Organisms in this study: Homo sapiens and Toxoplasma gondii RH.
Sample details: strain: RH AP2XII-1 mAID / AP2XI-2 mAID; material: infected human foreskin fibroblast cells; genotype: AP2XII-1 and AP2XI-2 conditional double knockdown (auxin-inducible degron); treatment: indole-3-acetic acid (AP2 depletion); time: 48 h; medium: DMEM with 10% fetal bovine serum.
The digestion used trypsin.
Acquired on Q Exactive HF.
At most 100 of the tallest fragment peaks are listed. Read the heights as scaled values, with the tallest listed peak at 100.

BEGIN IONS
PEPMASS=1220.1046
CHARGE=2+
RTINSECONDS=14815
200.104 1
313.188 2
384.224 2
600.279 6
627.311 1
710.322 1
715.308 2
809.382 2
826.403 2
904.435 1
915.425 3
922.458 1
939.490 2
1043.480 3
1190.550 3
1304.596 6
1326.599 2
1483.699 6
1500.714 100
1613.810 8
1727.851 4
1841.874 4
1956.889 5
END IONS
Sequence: AQIAVDNNIPVNFQSLDYFDR
Est. probability: 99%
Modified residues: none
Theoretical neutral mass: 2438.1866 Da
Mass error: +3.3 ppm
Observed mass: 2438.195 Da
Peaks accounted for:
- y4, 600.279
- y5, 715.308
- y7, 915.425
- y8, 1043.480
- y9, 1190.550
- y10, 1304.596
- y12, 1500.714
- y13, 1613.810
- y14, 1727.851
- y15, 1841.874
- y16, 1956.889
- b2, 200.104
- b3, 313.188
- b4, 384.224
- b8, 826.403
- b9, 939.490
- y12-NH3, 1483.699
- b8-NH3, 809.382
- b9-NH3, 922.458